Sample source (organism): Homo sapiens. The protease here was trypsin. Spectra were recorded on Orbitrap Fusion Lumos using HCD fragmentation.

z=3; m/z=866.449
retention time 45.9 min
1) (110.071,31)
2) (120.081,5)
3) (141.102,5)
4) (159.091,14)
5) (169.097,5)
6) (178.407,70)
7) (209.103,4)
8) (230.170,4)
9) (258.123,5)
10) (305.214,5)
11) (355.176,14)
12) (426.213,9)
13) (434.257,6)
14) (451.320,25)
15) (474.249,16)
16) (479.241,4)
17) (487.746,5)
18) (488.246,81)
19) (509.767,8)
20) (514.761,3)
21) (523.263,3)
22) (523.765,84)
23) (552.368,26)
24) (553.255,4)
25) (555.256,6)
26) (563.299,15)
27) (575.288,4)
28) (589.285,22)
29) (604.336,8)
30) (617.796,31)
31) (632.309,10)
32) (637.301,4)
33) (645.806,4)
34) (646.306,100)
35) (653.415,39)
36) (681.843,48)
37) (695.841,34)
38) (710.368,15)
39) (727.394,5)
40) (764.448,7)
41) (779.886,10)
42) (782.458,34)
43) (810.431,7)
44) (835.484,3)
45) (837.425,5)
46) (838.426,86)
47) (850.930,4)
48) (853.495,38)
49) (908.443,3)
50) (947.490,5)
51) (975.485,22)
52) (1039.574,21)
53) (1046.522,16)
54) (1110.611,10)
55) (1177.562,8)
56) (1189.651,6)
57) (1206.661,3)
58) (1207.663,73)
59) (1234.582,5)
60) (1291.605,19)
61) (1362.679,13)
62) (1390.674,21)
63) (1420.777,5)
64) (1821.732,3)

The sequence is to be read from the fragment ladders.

The precursor sits at m/z 866.449 with charge 3+, so the neutral mass is 2596.325 Da.

The y ions, taken from the C-terminus, build up from water plus a proton (19.018):
y1 451.320: +432.302 = K(+304.21)
y2 552.368: +101.048 = T
y3 653.415: +101.047 = T
y4 782.458: +129.043 = E
y5 853.495: +71.037 = A
y6 1039.574: +186.079 = W
y7 1110.611: +71.037 = A
y8 1207.663: +97.052 = P
y? 1420.777: +213.114 = a gap that fits G + R, or N + V (order open)
Beyond the last y ion, up to the whole peptide (MH+): 1176.56 = unidentified residues

From a start of one proton (1.007), the b ions read from the N-terminal end:
b1 434.257: +433.250 = E with the terminal +304.21
b2 563.299: +129.042 = E
b3 710.368: +147.069 = F
b4 838.426: +128.058 = Q
b5 975.485: +137.059 = H
b6 1046.522: +71.037 = A
b7 1177.562: +131.040 = M
b8 1234.582: +57.020 = G
b9 1291.605: +57.023 = G
b10 1390.674: +99.069 = V

Matched peptide: (+304.21)-EEFQHAMGGVPAWAETTK(+304.21). Calculated mass: 2596.324 Da.

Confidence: 0.99
Peak assignments: 451.32 = y(1) | 552.37 = y(2) | 653.42 = y(3) | 782.46 = y(4) | 853.50 = y(5) | 1039.57 = y(6) | 1110.61 = y(7) | 1207.66 = y(8) | 604.34 = y(8)^2+ | 1420.78 = y(11) | 434.26 = b(1) | 563.30 = b(2) | 710.37 = b(3) | 838.43 = b(4) | 975.49 = b(5) | 488.25 = b(5)^2+ | 1046.52 = b(6) | 523.77 = b(6)^2+ | 1177.56 = b(7) | 589.29 = b(7)^2+ | 1234.58 = b(8) | 617.80 = b(8)^2+ | 1291.61 = b(9) | 646.31 = b(9)^2+ | 1390.67 = b(10) | 695.84 = b(10)^2+ | 779.89 = b(12)^2+ | 908.44 = b(14)^2+ | 764.45 = y(4)-H2O | 835.48 = y(5)-H2O | 1189.65 = y(8)-H2O | 479.24 = b(5)-H2O^2+ | 514.76 = b(6)-H2O^2+ | 637.30 = b(9)-H2O^2+ | 810.43 = a(4) | 947.49 = a(5) | 1362.68 = a(10) | 141.10 = int PA-CO | 169.10 = int PA | 209.10 = int HA | 258.12 = int AW | 355.18 = int PAW | 426.21 = int PAWA | 555.26 = int PAWAE | 110.07 = immonium H | 120.08 = immonium F | 159.09 = immonium W | 305.21 = intact tag